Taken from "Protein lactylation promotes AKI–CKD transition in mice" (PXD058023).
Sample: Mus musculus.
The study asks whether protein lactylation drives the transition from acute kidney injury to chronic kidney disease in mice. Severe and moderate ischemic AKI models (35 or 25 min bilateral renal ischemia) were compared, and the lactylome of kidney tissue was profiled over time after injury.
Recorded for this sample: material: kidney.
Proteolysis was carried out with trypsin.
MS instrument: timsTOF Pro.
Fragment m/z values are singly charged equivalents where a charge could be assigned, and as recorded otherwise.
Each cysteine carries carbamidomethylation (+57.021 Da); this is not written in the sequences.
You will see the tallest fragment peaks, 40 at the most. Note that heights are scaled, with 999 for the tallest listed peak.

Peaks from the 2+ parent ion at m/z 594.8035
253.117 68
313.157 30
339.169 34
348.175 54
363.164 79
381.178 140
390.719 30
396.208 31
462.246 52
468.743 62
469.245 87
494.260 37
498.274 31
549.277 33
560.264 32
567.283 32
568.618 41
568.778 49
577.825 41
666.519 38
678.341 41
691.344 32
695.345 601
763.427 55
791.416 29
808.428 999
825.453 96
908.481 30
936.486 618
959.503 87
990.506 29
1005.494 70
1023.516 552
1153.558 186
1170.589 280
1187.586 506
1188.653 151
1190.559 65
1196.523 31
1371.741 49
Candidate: HQK[+86.0368]SQLQSF
Est. probability: 90%
Close rivals: nothing close
Chemical formula: C52H81N15O17; Theoretical neutral mass: 1187.5935 Da; Matched intensity: 62%; Cleavages seen: 6 of 8; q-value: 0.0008; Protein match: V-type proton ATPase 116 kDa subunit a 4 (Atp6v0a4, Q920R6); Protein positions: 666-674; Taxon: Mus musculus; Observed mass: 1187.592 Da; Order taken from the database: H1-Q2, K3-S4
Ions assigned:
- y2, 253.117
- b5-H2O²⁺, 339.169
- b5²⁺, 348.175
- y3-H2O, 363.164
- y3, 381.178
- b6-NH3²⁺, 396.208
- y7²⁺, 462.246
- b7²⁺, 468.743
- y4, 494.260
- b4-H2O, 549.277
- b4, 567.283
- y6-H2O, 691.344
- b5, 695.345
- b6, 808.428
- b7, 936.486
- b8, 1023.516